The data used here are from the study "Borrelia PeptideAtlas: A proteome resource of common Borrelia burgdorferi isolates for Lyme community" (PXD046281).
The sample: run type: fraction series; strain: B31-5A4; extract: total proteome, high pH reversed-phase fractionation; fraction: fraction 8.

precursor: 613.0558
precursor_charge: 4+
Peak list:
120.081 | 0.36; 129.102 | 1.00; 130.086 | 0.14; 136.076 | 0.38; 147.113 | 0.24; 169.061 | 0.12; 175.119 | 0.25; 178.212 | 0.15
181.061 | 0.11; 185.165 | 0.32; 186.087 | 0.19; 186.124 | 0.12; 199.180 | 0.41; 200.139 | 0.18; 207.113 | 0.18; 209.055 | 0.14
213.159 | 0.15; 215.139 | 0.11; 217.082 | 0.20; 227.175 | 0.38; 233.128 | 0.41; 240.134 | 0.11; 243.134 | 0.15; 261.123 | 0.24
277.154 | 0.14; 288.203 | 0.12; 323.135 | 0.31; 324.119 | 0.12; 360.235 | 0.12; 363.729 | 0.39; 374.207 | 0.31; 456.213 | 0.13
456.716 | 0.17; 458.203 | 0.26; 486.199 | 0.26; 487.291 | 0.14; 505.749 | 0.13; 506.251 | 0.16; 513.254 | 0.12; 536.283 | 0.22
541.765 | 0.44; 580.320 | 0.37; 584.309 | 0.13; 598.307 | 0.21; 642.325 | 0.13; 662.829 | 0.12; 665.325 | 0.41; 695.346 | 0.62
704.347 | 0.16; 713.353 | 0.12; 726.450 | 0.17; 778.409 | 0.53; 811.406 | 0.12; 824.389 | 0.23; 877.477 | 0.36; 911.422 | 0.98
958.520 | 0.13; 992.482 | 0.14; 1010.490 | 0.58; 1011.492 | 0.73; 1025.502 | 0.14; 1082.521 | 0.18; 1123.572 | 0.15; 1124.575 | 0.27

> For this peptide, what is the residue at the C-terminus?
Lysine, i.e. K.

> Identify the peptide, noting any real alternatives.
KGNSHSSIVDGLETM(ox)VLENGFAK
Confidence in the match: 99%
Lower-ranked matches: none

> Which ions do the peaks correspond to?
mz,ion
120.081,imm. F
129.102,y1-H2O
130.086,y1-NH3
147.113,y1
186.124,b2
200.139,y2-H2O
506.251,b5-H2O
513.254,b10++
536.283,y5
541.765,b11++
598.307,b12++
662.829,b13++
665.325,y6
704.347,b14-H2O++
713.353,b14++
778.409,y7
811.406,b8
877.477,y8
1025.502,b10
1082.521,b11

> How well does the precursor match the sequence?
Using the theoretical m/z of 613.0561, one obtains an error of -0.6 ppm.